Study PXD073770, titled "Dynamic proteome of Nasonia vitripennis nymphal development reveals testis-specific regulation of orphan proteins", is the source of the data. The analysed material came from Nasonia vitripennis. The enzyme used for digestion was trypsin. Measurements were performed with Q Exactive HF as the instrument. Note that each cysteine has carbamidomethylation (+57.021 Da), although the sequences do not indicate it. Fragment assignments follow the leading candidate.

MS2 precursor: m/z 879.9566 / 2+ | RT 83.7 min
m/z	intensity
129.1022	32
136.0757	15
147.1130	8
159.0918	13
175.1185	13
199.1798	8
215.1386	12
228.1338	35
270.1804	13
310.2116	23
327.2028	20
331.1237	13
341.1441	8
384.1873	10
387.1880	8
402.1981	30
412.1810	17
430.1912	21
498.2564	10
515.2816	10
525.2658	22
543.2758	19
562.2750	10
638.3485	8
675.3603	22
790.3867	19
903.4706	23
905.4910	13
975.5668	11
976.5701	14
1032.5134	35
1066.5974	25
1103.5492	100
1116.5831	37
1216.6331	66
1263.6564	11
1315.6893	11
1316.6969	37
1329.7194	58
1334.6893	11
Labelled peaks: 175.1185: y1 | 562.2750: y4 | 675.3603: y5 | 790.3867: y6 | 903.4706: y7 | 1032.5134: y8 | 1103.5492: y9 | 1216.6331: y10 | 1329.7194: y11 | 331.1237: b4 | 430.1912: b5 | 543.2758: b6 | 412.1810: b5-H2O | 525.2658: b6-H2O | 638.3485: b7-H2O | 402.1981: a5 | 515.2816: a6 | 270.1804: int(GVL)
Best candidate: TGDGVLIAEIDLNLCR
Probability: 99%
Alternative assignments: -
Modified residues: only the fixed ones | Formula: C74H127N21O26S | Calculated mass: 1757.8982 Da | Precursor error: +0.3 ppm | Intensity explained: 57% | Backbone bonds with an ion: 10 of 15 | Species: Nasonia vitripennis | Precursor neutral mass: 1757.899 Da | Stretches of unproven order: T1-G4, N13-C15
Apparently also in the isolation window: VQVVAFPNPTVQWFK/2 at m/z 880.48, with 147.1130: y1 | 228.1338: b2 | 327.2028: b3 | 905.4910: y7 | 1116.5831: y9 | 1263.6564: y10 | 1334.6893: y11